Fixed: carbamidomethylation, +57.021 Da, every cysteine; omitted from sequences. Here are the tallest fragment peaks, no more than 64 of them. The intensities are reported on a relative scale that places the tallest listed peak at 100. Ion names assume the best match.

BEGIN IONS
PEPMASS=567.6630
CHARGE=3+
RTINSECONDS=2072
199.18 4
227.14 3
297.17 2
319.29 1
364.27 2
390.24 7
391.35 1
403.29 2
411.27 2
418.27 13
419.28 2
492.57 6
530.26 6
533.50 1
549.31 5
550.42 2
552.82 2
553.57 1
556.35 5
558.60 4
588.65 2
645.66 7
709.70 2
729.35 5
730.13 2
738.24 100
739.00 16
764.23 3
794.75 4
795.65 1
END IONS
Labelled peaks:
- a2, 199.18
- b2, 227.14
- y10^2, 588.65
- y11^2, 645.66
- y12^2, 709.70
- y13^2, 738.24
- b14^2, 764.23
- y14^2, 794.75
Possible identities: {"LIGQNALQLFKKGDR": 0.99}
Modifications: none
Elemental formula: C76H129N23O21
Precursor mass error: -3.6 ppm
Share of listed intensity explained: 59%
Protein: Methylthioribose-1-phosphate isomerase (mtnA, O31662)
Location: 141-155
Observed mass: 1699.967 Da
Stretches of unproven order: A6-D14

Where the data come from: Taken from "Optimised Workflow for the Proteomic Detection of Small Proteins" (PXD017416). The sample originates from Bacillus subtilis subsp. subtilis str. 168. Experimental condition: strain: 168 trp+; material: cells (intracellular proteins); extract: Arg-C digest; method: LTQ Orbitrap Elite, CID. Fragmentation method: CID. The fragment scans are low resolution (about ±0.5 m/z).